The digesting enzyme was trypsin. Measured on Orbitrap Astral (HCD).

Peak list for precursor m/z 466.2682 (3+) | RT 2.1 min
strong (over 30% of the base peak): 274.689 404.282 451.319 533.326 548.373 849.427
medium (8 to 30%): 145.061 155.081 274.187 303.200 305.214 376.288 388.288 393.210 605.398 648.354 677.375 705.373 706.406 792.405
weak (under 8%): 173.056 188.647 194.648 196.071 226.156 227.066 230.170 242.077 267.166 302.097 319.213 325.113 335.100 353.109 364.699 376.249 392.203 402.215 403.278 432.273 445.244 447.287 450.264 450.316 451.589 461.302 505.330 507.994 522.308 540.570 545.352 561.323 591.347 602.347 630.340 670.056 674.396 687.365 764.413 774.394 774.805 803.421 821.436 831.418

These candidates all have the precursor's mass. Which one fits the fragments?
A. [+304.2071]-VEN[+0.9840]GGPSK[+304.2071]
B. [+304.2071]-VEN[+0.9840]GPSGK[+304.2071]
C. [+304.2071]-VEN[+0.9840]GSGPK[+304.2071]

Candidate C, [+304.2071]-VEN[+0.9840]GSGPK[+304.2071]. b and y ions that find a matching peak: 5 for A, 5 for B and 11 for C.

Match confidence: confident, 99%
Ions assigned: y1 = 451.32, y2 = 548.37, y2++ = 274.69, y3 = 605.40, y3++ = 303.20, b1 = 404.28, b2 = 533.33, b3 = 648.35, b4 = 705.37, b5 = 792.41, b6 = 849.43, b3-H2O = 630.34, b4-H2O = 687.37, b5-H2O = 774.39, b6-H2O = 831.42, a1 = 376.29, a2 = 505.33, a4 = 677.38, a5 = 764.41, a6 = 821.44, int. GS = 145.06, int. GP = 155.08, int. N[+0.9840]G = 173.06, int. EN[+0.9840]G = 302.10, intact tag = 305.21